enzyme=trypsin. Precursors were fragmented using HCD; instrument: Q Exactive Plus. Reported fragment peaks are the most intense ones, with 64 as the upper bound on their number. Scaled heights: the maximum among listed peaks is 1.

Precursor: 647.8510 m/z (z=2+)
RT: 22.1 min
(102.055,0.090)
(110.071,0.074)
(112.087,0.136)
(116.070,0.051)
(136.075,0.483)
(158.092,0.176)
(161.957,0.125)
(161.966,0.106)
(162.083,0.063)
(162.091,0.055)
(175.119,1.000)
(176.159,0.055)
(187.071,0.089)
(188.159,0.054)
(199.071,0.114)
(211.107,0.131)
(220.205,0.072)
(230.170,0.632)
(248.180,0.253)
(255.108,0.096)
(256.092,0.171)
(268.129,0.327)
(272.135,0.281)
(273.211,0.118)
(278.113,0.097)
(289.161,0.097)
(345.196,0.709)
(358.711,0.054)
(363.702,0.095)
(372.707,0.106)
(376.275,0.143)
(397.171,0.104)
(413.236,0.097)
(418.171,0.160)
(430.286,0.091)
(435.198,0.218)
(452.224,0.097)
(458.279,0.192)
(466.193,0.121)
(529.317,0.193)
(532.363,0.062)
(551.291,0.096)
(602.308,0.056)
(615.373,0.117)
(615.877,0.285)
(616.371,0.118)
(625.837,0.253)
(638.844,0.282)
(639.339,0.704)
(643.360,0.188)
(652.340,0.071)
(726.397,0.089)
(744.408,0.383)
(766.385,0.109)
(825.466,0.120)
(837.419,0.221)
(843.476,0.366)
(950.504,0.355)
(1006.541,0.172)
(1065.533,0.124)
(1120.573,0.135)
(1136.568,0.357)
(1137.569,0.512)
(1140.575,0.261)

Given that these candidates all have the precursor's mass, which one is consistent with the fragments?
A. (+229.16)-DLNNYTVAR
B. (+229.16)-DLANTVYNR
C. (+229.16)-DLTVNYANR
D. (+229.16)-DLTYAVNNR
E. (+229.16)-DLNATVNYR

B, that is, (+229.16)-DLANTVYNR. Count the b and y ions that match: 6 for A, 16 for B, 8 for C, 8 for D and 12 for E.

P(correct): 99%
Assigned peaks: 112.09 is immonium R-NH3, 136.08 is immonium Y, 158.09 is y1-NH3, 175.12 is y1, 230.17 is cleaved tag, 272.14 is y2-NH3, 278.11 is internal YN, 289.16 is y2, 345.20 is b1, 430.29 is a2, 435.20 is y3-NH3, 452.22 is y3, 458.28 is b2, 529.32 is b3, 551.29 is y4, 638.84 is p-H2O²⁺, 639.34 is p-NH3²⁺, 643.36 is b4, 652.34 is y5, 726.40 is b5-H2O, 744.41 is b5, 766.39 is y6, 825.47 is b6-H2O, 837.42 is y7, 843.48 is b6, 950.50 is y8, 1006.54 is b7, 1120.57 is b8